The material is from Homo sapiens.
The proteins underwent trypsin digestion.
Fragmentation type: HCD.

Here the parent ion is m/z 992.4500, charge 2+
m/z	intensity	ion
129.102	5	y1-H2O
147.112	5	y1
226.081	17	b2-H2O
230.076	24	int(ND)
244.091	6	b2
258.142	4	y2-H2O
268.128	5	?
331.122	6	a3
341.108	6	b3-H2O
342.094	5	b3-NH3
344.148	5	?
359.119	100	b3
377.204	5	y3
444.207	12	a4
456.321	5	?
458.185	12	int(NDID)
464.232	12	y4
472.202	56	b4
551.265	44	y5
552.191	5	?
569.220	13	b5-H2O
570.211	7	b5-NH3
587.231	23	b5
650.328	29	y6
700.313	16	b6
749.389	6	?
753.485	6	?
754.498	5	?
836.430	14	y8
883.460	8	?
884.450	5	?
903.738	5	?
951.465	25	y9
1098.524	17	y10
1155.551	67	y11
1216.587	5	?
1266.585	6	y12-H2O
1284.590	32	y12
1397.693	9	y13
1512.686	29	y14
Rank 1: [Acetyl]-SNDIDLEGFDSVVSSTEK 99%
Molecular formula: C83H130N20O36
Monoisotopic mass: 1982.8957 Da
Cleavages seen: 14 of 17
Neutral mass: 1982.885 Da
Stretches of unproven order: S1-N2, S11-V12, T16-E17